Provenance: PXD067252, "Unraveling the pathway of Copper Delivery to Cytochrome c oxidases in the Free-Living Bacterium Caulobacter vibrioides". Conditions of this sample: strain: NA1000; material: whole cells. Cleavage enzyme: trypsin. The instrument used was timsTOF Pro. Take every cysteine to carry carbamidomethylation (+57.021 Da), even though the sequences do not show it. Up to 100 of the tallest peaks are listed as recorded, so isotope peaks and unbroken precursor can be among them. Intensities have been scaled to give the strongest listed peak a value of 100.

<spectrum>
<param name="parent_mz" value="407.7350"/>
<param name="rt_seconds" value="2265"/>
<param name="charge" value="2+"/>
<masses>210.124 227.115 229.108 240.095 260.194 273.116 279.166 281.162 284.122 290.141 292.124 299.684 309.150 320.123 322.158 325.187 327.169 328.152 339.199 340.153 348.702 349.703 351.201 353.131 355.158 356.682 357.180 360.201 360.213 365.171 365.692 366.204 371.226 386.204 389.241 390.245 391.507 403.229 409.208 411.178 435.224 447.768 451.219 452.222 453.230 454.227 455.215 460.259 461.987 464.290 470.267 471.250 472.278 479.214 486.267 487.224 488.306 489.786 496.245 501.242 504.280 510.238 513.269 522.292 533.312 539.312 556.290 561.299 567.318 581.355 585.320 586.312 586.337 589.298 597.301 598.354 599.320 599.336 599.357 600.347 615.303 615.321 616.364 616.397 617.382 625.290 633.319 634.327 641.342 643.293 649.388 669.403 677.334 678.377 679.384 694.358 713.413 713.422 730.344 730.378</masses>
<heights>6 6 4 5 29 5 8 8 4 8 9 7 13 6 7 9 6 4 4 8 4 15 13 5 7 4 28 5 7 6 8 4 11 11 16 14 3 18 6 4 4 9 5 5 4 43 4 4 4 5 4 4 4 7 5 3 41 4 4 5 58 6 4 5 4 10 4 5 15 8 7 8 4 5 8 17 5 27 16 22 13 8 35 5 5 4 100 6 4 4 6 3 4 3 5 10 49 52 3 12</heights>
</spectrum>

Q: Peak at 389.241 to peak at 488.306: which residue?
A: The spacing of 99.065 matches valine (V), whose residue mass is 99.068.

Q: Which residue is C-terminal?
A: Lysine, K.

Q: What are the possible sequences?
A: TPQVELK - 0.98

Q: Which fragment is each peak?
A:
y2	260.194
y3	389.241
y4	488.306
y5	616.364
y6	713.422
b3	327.169
y3-H2O	371.226
y5-H2O	598.354
y5-NH3	599.336
y5-H2O 2+	299.684
y6-NH3 2+	348.702
b3-H2O	309.150
PQV internal	325.187
QVE internal	357.180
PQVE internal	454.227
PQVEL internal	567.318

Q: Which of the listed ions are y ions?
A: y2, y3, y4, y5 and y6.

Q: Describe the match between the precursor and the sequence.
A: The calculated value is m/z 407.7371, and the resulting error is -5.1 ppm.